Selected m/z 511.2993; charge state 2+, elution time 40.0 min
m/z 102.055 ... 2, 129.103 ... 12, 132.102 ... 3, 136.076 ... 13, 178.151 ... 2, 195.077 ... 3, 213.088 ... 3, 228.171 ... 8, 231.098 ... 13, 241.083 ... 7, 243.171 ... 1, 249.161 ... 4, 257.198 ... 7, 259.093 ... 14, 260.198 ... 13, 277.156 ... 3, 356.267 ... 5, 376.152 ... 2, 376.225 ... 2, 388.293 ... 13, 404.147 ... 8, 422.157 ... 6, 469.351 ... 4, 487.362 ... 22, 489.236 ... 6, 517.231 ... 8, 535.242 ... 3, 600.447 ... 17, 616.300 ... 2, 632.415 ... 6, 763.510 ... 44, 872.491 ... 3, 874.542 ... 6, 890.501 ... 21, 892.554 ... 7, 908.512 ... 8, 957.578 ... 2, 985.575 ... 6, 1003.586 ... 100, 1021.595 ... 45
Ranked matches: {"EEYIVKKL": "near certain, 99%"}
PTMs: none; Chemical formula: C48H80N10O14; Monoisotopic mass: 1020.5855 Da; Error: -1.5 ppm; Intensity explained: 67%; Backbone bonds with an ion: 7 of 7; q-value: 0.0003; Protein match: Solute carrier family 35 member F2 (SLC35F2, Q8IXU6); Measured neutral mass: 1020.584 Da; Residues the ladder does not order: none
Explained peaks:
132.102  y1
260.198  y2
388.293  y3
487.362  y4
600.447  y5
763.510  y6
892.554  y7
259.093  b2
422.157  b3
535.242  b4
890.501  b7
243.171  y2-NH3
469.351  y4-H2O
874.542  y7-H2O
241.083  b2-H2O
404.147  b3-H2O
517.231  b4-H2O
616.300  b5-H2O
872.491  b7-H2O
102.055  a1
231.098  a2
1021.595  prec
228.171  int VK
249.161  int YI-CO
257.198  int KK
277.156  int YI
356.267  int VKK
376.225  int YIV
136.076  imm(Y)

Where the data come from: The biological source of the sample is Homo sapiens. Experimental condition: strain: HCT116; material: colon cancer cells. A protease was not used on the sample before the peptides were measured. Tandem mass spectra were obtained on Orbitrap Fusion Lumos.